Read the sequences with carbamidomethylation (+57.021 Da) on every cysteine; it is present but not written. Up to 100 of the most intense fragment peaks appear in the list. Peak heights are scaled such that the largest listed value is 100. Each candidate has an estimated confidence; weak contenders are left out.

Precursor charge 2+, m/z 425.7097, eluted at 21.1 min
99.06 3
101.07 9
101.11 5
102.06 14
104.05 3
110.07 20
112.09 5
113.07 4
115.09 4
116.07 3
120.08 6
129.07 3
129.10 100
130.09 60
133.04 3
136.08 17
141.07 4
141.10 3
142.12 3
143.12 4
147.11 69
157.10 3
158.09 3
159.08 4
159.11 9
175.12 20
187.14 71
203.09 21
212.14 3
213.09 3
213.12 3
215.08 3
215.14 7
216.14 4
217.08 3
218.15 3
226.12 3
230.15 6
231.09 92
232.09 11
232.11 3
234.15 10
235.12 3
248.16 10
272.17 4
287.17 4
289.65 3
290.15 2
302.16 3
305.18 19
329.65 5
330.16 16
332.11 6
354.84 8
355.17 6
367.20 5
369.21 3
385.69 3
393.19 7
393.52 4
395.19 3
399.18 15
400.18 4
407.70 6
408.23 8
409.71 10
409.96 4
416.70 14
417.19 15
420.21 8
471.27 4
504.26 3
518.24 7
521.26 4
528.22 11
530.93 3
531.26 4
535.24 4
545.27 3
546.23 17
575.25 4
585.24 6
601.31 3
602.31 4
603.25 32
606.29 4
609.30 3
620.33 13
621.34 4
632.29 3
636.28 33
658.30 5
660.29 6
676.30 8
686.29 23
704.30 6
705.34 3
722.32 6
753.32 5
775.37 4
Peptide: RMEEASK
How sure: 0.50
Runners-up: TITDDASK [0.05]
More than one sequence is compatible with the scan.
Precursor neutral mass: 849.405 Da
Peaks accounted for, taking the likeliest candidate: [(147.11, "y1"), (234.15, "y2"), (305.18, "y3"), (417.19, "b3"), (546.23, "b4"), (704.30, "b6"), (129.10, "y1-H2O"), (130.09, "y1-NH3"), (216.14, "y2-H2O"), (287.17, "y3-H2O"), (676.30, "y6-H2O"), (399.18, "b3-H2O"), (528.22, "b4-H2O"), (686.29, "b6-H2O"), (518.24, "a4"), (416.70, "precursor-H2O 2+"), (101.11, "immonium K"), (102.06, "immonium E"), (104.05, "immonium M"), (112.09, "immonium R-NH3")]

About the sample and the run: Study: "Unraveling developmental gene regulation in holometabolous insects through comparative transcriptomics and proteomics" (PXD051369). This one is from Bombyx mori. Recorded for this sample: material: whole animal; time: pupa, day 3 post-pupation; stage: pupa. Proteolysis: trypsin. Mass spectrometer Orbitrap Exploris 480, fragmentation HCD.